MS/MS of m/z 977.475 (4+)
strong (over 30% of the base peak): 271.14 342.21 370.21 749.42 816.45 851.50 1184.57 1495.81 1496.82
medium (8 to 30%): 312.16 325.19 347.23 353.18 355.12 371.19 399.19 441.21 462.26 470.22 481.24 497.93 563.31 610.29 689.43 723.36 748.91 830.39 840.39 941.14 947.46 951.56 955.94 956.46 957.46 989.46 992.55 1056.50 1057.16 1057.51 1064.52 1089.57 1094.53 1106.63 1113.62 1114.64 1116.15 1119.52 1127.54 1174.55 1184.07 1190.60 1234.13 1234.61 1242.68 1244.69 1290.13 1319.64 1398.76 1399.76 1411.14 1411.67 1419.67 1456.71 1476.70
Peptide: VGNVQELSELS(fo)EQVLETLHDAMHETLC(cam)PGVTDISK
ID confidence: moderate, 80%
Alternative assignments: none of these [very low, 20%]
Fragment matches:
271.14	b3
342.21	a4
347.23	y3
353.18	b4-NH3
370.21	b4
371.19	internal-QEL
462.26	y4
470.22	internal-PGVTD
481.24	b5-NH3
563.31	y5
610.29	b6-NH3
723.36	b7-NH3
816.45	y8
955.94	y17^2+
956.46	b9
1056.50	y28^3+
1089.57	y10
1127.54	y20^2+
1184.07	y21^2+
1184.57	b11
1190.60	y11
1319.64	y12
1411.14	y25-NH3^2+
1419.67	y25^2+
1456.71	y13

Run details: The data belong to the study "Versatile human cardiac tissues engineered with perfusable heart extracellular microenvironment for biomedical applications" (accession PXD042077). The sample was prepared from Sus scrofa domesticus. Peptides were produced with trypsin as the protease. Tandem mass spectra were obtained on Q Exactive HF by means of HCD fragmentation.